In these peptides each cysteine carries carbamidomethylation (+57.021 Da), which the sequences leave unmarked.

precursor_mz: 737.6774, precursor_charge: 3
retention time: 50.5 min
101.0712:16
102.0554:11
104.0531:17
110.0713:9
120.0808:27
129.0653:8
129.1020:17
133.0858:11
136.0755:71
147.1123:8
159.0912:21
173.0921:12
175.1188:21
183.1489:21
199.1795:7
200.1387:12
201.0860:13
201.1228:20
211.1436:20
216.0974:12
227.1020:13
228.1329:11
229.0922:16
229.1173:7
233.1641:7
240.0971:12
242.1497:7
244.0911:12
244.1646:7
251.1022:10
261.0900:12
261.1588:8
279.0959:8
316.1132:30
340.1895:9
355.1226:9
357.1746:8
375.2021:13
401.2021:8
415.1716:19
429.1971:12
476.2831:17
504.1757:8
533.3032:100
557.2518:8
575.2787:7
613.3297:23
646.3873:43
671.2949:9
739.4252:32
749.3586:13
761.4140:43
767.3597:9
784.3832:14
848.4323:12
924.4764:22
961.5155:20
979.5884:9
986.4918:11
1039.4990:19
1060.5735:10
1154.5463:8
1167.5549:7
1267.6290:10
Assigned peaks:
  175.1188 y1 +R
  476.2831 y4 +STI
  533.3032 y5 +G
  646.3873 y6 +I
  761.4140 y7 +D
  924.4764 y8 +Y
  1039.4990 y9 +D
  1167.5549 y10 +Q
  201.0860 b2 +AE
  316.1132 b3 +D
  429.1971 b4 +L
  557.2518 b5 +Q
  671.2949 b6 +N
  784.3832 b7 +L
  575.2787 y10-H2O^2
  767.3597 b7-NH3
  173.0921 a2
  401.2021 a4
  200.1387 internal NL-CO
  201.1228 internal DL-CO
  216.0974 internal QD-CO
  228.1329 internal NL
  229.1173 internal DL
  242.1497 internal LQ
  244.0911 internal QD
  251.1022 internal DY-CO
  261.0900 internal ME
  279.0959 internal DY
  357.1746 internal DLQ
  504.1757 internal MEQD
  101.0712 Q immonium
  102.0554 E immonium
  104.0531 M immonium
  136.0755 Y immonium
Suggested sequence: AEDLQNLMEQDYDIGSTIR
Confidence: near certain
PTMs: none
Formula: C92H147N25O36S
Error: -2.6 ppm
Matched intensity: 61%
Cleavages seen: 14 of 18
Neutral mass: 2210.010 Da

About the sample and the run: Sample origin: Arabidopsis thaliana. The protein sample was treated with trypsin for digestion. Data were collected with HCD fragmentation on LTQ.